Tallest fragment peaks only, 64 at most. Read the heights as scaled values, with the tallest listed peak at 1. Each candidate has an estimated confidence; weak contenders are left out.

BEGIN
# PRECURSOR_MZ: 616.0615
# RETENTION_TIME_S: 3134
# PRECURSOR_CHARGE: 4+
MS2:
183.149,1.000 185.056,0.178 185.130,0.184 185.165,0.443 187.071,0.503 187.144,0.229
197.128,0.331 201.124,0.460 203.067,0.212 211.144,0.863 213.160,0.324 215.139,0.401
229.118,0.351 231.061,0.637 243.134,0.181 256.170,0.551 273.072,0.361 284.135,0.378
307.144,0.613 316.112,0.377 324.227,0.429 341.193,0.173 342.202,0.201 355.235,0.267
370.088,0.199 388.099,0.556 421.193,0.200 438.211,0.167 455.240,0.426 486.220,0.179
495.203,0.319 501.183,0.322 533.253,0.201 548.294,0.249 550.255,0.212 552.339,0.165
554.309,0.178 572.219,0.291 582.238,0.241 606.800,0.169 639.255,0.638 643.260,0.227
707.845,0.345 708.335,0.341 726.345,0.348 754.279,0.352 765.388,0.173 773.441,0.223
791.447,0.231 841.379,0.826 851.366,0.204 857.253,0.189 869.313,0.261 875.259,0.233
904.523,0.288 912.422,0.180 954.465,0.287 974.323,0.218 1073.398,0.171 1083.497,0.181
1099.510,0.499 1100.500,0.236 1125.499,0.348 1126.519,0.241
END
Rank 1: GEELFTGVVPILVELDGDVNGHK, carrying an aluminium ion in place of three protons (+23.958 Da) at an undetermined site
Confidence: 40%
Not ruled out: something unlisted (prob. 60%)
Observed mass: 2460.217 Da
Annotation: y3 341.193 | y4 455.240 | y5 554.309 | y7 726.345 | y8 841.379 | y8²⁺ 421.193 | y9 954.465 | y14²⁺ 765.388 | b2 187.071 | b3 316.112 | y4-NH3 438.211 | y7-H2O 708.335 | y13-H2O²⁺ 707.845 | int. PIL 324.227

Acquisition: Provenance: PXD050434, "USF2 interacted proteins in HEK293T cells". The sample originates from Homo sapiens. Experimental condition: strain: HEK293T; material: cells; genotype: overexpression of GFP-USF2; treatment: GFP-Trap pull-down (bait GFP-USF2); extract: GFP-Trap eluate. Digestion was done with trypsin. Which instrument and fragmentation? Orbitrap Exploris 240 and HCD.